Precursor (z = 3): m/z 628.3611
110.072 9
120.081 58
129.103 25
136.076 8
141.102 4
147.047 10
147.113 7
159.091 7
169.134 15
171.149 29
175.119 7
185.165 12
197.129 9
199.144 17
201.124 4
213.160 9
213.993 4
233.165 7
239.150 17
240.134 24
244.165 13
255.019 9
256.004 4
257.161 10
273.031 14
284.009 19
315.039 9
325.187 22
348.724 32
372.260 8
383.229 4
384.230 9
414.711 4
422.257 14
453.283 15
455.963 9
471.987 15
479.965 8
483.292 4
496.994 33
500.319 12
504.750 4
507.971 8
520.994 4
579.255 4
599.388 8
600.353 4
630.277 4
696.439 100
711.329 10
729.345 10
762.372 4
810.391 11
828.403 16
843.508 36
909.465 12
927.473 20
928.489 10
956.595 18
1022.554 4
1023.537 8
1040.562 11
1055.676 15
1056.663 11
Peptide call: EKDDQLVVLFPVQKPK [near certain, 99%]
Precursor mass error: +2.7 ppm
Explained intensity: 68%
Bonds covered: 10 of 15
Peak identities: [(147.11, "y1"), (244.17, "y2"), (372.26, "y3"), (500.32, "y4"), (599.39, "y5"), (696.44, "y6"), (348.72, "y6²⁺"), (843.51, "y7"), (422.26, "y7²⁺"), (956.60, "y8"), (729.35, "b6"), (828.40, "b7"), (414.71, "b7²⁺"), (927.47, "b8"), (1040.56, "b9"), (129.10, "y1-H2O"), (483.29, "y4-NH3"), (240.13, "b2-H2O"), (711.33, "b6-H2O"), (810.39, "b7-H2O"), (909.47, "b8-H2O"), (1022.55, "b9-H2O"), (1023.54, "b9-NH3"), (169.13, "int. PV-CO"), (171.15, "int. VV-CO"), (185.17, "int. LV-CO"), (197.13, "int. PV"), (199.14, "int. VV"), (213.16, "int. LV"), (257.16, "int. QK"), (325.19, "int. PVQ"), (453.28, "int. PVQK"), (120.08, "immonium F")]

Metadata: Taxonomy: Homo sapiens. The spectra were recorded with HCD fragmentation.